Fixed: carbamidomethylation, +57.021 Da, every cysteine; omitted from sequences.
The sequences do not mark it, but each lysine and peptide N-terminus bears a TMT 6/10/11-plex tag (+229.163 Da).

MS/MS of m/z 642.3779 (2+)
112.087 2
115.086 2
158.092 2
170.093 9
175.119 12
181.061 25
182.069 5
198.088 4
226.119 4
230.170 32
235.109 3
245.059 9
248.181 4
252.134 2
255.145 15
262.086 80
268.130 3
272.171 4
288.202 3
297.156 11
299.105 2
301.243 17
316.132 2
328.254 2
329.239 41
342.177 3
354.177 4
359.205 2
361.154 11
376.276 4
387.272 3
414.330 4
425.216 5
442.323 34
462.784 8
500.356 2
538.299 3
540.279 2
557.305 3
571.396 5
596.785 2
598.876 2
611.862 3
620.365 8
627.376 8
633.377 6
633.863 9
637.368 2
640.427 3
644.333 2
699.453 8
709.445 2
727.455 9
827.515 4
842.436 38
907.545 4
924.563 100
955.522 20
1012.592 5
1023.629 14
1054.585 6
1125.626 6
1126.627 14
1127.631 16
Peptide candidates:
1) VLPTSPTSPR (0.99)
Mods: only the fixed ones; Matched intensity: 40%; Backbone bonds with an ion: 7 of 9; Taxon: Mus musculus
Peak assignments: 112.09 [imm(R-NH3)]; 158.09 [y1-NH3]; 175.12 [y1]; 230.17 [tag ion]; 255.15 [y2-NH3]; 272.17 [y2]; 301.24 [a1]; 329.24 [b1]; 342.18 [y3-NH3]; 359.21 [y3]; 414.33 [a2]; 442.32 [b2]; 540.28 [y5-NH3]; 557.31 [y5]; 633.38 [precursor-H2O++]; 633.86 [precursor-NH3++]; 640.43 [b4]; 644.33 [y6]; 709.45 [b5-H2O]; 727.46 [b5]; 842.44 [y8]; 907.55 [b7-H2O]; 955.52 [y9]; 1012.59 [b8]

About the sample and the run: The material is from Mus musculus. The study compares brain proteomes of wobbler mice, a model of amyotrophic lateral sclerosis (ALS), with wild-type littermates. Samples were TMT-labelled, pooled and fractionated at high pH; each run is one fraction of the pooled mixture. The proteins had been digested by trypsin. The measurements were made on Q Exactive.